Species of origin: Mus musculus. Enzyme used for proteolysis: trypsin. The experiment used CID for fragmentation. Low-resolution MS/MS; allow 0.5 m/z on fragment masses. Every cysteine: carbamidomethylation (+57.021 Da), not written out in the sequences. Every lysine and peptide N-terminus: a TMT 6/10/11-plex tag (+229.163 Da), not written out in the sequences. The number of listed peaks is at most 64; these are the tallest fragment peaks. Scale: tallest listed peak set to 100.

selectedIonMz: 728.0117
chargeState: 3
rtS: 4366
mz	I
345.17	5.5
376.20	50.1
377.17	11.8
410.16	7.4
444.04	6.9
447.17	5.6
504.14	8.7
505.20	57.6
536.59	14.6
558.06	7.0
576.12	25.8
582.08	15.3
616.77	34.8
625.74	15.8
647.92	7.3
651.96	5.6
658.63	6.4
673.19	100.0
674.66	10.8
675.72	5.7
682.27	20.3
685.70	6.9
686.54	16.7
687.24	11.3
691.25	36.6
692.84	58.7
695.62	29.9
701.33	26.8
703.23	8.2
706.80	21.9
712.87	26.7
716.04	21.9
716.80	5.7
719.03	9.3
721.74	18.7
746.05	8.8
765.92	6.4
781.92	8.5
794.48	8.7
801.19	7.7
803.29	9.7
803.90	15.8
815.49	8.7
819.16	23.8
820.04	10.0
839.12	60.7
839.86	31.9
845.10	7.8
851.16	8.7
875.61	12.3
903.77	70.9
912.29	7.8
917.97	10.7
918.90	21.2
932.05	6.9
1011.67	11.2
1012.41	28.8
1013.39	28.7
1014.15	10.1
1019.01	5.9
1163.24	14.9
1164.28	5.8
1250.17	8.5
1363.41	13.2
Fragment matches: 376.20 is y1, 377.17 is y1 isotope, 410.16 is y5^2, 505.20 is y2, 558.06 is y3-H2O, 576.12 is y3, 582.08 is b7^2, 616.77 is b8-H2O^2 or y9-H2O^2, 625.74 is y9^2 or b8^2, 673.19 is b9-H2O^2 or y4-H2O, 682.27 is b9^2, 691.25 is y4, 716.04 is b3, 746.05 is b10^2, 801.19 is y5-H2O, 803.90 is b11^2, 819.16 is y5, 820.04 is y5 isotope, 839.12 is b12^2, 845.10 is b4, 903.77 is b13^2, 932.05 is b5, 1163.24 is b7, 1164.28 is b7 isotope, 1250.17 is b8, 1363.41 is b9
Candidate: YYCESCASLQDAEK (confidence 99%)
PTMs: only the fixed ones
Formula: C87[13C]8H146N20[15N]2O32S2
Theoretical neutral mass: 2181.0124 Da
Explained intensity: 55%
Cleavages seen: 10 of 13
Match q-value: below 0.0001
Species: Mus musculus
Neutral mass: 2181.013 Da
Stretches of unproven order: Y1-C3, C6-A7